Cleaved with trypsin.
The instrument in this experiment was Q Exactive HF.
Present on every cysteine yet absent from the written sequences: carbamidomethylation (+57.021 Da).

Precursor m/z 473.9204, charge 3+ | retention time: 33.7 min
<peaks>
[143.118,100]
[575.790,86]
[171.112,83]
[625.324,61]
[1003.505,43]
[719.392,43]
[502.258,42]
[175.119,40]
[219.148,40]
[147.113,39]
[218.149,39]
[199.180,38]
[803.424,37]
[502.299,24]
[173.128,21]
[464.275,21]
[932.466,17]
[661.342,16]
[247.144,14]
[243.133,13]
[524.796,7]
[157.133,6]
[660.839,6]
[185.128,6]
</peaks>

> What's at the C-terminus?
Residue: lysine (K).

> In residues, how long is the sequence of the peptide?
Number of residues: 14.

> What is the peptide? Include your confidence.
VAVFAEGAKAEEAK (prob. 99%)

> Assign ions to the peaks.
143.12 is a_2, 147.11 is y_1, 171.11 is b_2, 218.15 is y_2, 219.15 is internal-VF-CO, 247.14 is internal-VF, 502.26 is y_10^2+, 575.79 is y_11^2+, 625.32 is y_12^2+, 660.84 is y_13^2+, 803.42 is y_8, 932.47 is y_9, 1003.51 is y_10

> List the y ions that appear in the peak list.
y1, y2, y8, y9, y10, y11, y12 and y13.

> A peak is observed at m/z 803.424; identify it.
m/z 803.424 is labelled y_8, which refers to the last 8 residues (GAKAEEAK), charge 1+.

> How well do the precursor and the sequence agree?
The error is -0.8 ppm relative to the theoretical m/z of 473.9208.